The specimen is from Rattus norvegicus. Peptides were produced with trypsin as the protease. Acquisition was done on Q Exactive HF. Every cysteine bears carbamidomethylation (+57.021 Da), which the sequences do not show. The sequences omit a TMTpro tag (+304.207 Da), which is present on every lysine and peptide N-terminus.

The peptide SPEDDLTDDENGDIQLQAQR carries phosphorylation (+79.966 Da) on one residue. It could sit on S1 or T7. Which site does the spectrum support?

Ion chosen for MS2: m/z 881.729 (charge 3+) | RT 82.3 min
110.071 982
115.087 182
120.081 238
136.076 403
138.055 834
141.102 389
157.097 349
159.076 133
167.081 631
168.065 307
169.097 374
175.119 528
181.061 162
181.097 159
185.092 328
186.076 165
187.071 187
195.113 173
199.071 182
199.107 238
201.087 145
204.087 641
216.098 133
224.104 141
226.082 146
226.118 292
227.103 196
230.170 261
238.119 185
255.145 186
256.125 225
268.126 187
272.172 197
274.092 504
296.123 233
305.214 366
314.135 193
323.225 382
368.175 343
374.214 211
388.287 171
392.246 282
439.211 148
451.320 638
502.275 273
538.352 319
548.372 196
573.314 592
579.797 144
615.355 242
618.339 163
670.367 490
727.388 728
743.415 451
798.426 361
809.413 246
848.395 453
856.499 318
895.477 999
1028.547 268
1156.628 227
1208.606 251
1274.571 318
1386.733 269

On the basis of b(1) at 392.246, b(3) at 618.339 and b(5) at 848.395, the site that fits is T7, not S1. The site is T7, that is, SPEDDLT(+79.97)DDENGDIQLQAQR.

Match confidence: 99%
Fragment ions: 175.12 -> y(1); 374.21 -> y(3); 502.28 -> y(4); 615.36 -> y(5); 743.42 -> y(6); 856.50 -> y(7); 1028.55 -> y(9); 392.25 -> b(1); 618.34 -> b(3); 848.40 -> b(5); 1274.57 -> b(9)-98; 305.21 -> whole tag